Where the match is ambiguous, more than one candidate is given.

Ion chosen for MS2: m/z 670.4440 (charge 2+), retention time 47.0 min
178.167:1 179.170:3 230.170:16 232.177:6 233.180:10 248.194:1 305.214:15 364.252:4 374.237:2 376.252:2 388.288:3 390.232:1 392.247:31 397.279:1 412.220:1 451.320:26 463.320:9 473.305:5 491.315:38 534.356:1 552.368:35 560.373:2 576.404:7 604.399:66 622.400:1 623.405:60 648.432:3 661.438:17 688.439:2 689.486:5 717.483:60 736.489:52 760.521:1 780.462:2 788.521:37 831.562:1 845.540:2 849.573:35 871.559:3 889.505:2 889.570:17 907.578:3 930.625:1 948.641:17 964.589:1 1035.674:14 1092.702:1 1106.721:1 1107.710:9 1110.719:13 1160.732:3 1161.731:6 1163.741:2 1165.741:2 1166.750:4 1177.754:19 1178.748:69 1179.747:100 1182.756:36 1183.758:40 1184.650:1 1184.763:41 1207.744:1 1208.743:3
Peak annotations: 305.214 tag ion, 364.252 a1, 392.247 b1, 397.279 int. VIIA, 451.320 y1, 463.320 a2, 473.305 b2-H2O, 491.315 b2, 534.356 y2-H2O, 552.368 y2, 576.404 a3, 604.399 b3, 623.405 y3, 661.438 prec-H2O++, 689.486 a4, 717.483 b4, 736.489 y4, 760.521 a5, 788.521 b5, 831.562 y5-H2O, 849.573 y5, 871.559 b6-H2O, 889.570 b6, 930.625 y6-H2O, 948.641 y6
What it could be:
  [+304.2071]-SVIIATK[+304.2071] (99%)
PTMs: a TMTpro tag on the N-terminus and a TMTpro tag on K7
Chemical formula: C49[13C]14H112N10[15N]4O16
Theoretical neutral mass: 1338.8732 Da
Mass error: +0.2 ppm
Share of listed intensity explained: 56%
Backbone bonds with an ion: 6 of 6
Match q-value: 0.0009
Neutral mass: 1338.873 Da
Order taken from the database: none

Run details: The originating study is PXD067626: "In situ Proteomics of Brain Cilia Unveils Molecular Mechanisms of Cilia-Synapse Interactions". Sample species: Mus musculus. Conditions of this sample: extract: streptavidin-enriched biotinylated proteins; fraction: fraction 9. Peptides were produced with trypsin as the protease. MS2 fragmentation method: HCD.